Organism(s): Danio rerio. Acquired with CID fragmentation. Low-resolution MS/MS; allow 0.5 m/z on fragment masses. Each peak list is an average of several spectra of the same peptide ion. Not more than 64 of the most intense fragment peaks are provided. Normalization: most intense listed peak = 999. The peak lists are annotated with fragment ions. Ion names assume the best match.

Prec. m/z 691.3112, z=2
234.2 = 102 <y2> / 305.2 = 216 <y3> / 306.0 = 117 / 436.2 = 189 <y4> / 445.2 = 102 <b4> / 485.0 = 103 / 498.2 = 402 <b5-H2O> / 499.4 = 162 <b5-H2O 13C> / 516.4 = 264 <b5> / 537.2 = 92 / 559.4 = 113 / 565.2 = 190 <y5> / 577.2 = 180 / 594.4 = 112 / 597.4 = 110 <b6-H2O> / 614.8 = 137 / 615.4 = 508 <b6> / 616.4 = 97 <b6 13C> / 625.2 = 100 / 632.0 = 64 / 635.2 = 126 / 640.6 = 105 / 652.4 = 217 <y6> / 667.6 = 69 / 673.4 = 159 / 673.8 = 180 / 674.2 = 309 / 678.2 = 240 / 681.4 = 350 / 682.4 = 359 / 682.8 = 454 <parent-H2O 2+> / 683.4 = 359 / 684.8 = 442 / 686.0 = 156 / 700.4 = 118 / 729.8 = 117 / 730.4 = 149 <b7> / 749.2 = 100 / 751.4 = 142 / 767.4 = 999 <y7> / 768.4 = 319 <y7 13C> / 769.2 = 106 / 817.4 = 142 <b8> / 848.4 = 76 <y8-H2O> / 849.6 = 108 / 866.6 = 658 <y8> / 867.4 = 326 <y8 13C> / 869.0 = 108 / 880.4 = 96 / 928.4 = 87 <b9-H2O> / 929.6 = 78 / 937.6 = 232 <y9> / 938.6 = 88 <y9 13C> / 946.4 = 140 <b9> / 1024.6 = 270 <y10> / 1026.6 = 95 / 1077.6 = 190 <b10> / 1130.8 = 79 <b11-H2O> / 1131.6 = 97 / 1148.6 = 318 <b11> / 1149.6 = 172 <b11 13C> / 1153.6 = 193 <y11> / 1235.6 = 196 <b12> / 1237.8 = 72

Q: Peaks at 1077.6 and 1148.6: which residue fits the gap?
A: A gap of 71.0 fits alanine (A), residue mass 71.0.

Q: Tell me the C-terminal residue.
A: Lysine, i.e. K.

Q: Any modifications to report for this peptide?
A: No, there is none to report.

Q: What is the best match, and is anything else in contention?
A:
* DIESAVDSEMASK [99%]

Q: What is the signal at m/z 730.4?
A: What appears at m/z 730.4 is b7, namely the first 7 residues (DIESAVD), charge 1+.

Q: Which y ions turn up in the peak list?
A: y2, y3, y4, y5, y6, y7, y8, y9, y10 and y11.

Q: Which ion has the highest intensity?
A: Ion: y7. m/z: 767.4. Corresponds to the last 7 residues (DSEMASK), charge 1+.

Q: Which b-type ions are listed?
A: b4, b5, b6, b7, b8, b9, b10, b11 and b12.